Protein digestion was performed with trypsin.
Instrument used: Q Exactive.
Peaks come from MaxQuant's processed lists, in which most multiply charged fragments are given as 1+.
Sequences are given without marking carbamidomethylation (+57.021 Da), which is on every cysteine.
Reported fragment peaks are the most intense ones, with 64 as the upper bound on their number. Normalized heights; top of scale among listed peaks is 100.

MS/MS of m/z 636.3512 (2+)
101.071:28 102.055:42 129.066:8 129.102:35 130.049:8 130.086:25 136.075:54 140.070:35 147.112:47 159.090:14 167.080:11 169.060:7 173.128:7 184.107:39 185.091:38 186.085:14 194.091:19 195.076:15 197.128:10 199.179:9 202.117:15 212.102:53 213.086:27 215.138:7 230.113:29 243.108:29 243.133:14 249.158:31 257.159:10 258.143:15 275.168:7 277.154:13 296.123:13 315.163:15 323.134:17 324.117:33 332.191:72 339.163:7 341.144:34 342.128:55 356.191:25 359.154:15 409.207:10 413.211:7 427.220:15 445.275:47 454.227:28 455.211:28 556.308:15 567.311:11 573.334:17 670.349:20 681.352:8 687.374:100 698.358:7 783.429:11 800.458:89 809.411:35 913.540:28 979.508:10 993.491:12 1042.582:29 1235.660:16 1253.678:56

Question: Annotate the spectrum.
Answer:
mz,ion
147.112,y1
275.168,y2
332.191,y3
445.275,y4
573.334,y5
687.374,y6
800.458,y7
913.540,y8
1042.582,y9
230.113,b2
359.154,b3
129.102,y1-H2O
130.086,y1-NH3
257.159,y2-H2O
258.143,y2-NH3
315.163,y3-NH3
556.308,y5-NH3
670.349,y6-NH3
783.429,y7-NH3
212.102,b2-H2O
213.086,b2-NH3
341.144,b3-H2O
342.128,b3-NH3
454.227,b4-H2O
455.211,b4-NH3
567.311,b5-H2O
681.352,b6-H2O
809.411,b7-H2O
979.508,b9-H2O
101.071,a1
202.117,a2
186.085,GQ internal
215.138,EL-CO internal
243.108,NQ internal
243.133,EL internal
356.191,LNQ internal
413.211,NQLG internal
102.055,immonium E

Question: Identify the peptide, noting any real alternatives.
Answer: QTELLNQLGQK (99%)

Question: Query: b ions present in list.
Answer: b2 and b3.

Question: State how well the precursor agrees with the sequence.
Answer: theoretical_mz=636.3513; error=-0.2 ppm.